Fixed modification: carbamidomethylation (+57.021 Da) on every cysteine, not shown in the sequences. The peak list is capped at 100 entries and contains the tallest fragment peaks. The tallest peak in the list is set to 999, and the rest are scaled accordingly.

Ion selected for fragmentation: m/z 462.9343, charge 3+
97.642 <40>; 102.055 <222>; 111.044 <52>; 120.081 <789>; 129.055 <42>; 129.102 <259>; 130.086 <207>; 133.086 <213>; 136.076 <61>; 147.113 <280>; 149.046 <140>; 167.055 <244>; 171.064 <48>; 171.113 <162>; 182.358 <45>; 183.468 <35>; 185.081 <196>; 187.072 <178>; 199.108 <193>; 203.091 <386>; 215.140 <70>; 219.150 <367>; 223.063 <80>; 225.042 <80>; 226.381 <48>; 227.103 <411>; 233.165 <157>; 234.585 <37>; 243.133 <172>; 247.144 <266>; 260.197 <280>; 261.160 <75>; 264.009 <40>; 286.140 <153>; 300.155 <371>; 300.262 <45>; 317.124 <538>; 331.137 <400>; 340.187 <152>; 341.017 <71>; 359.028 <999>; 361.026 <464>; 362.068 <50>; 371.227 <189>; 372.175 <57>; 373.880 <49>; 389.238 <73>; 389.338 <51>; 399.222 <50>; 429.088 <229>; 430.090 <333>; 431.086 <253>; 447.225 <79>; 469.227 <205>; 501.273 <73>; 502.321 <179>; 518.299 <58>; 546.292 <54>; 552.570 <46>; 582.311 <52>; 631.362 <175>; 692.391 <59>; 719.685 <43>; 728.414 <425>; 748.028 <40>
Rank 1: VFLGELPEIELK
Estimated confidence: 99%
Modified residues: none; Share of listed intensity explained: 40%; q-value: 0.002; Protein match: 3-dehydroquinate synthase (aroB, A0AAE7PIA0); Residues: 15-26; Species: Helicobacter pylori; Precursor neutral mass: 1385.781 Da; Residues whose order the peaks leave open: V1-F2, L3-E5
Peaks accounted for: 102.055 = immonium E; 120.081 = immonium F; 129.102 = y1-H2O; 130.086 = y1-NH3; 147.113 = y1; 219.150 = a2; 247.144 = b2; 260.197 = y2; 300.155 = LGE internal; 340.187 = ELP internal; 371.227 = y3-H2O; 372.175 = EIE internal; 389.238 = y3; 447.225 = FLGE internal; 469.227 = ELPE internal; 502.321 = y4; 518.299 = a5; 546.292 = b5; 582.311 = PEIEL internal; 631.362 = y5; 728.414 = y6

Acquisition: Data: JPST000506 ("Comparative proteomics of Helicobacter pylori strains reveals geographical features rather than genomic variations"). Experimental condition: organism: Helicobacter pylori. Digestion protease: trypsin.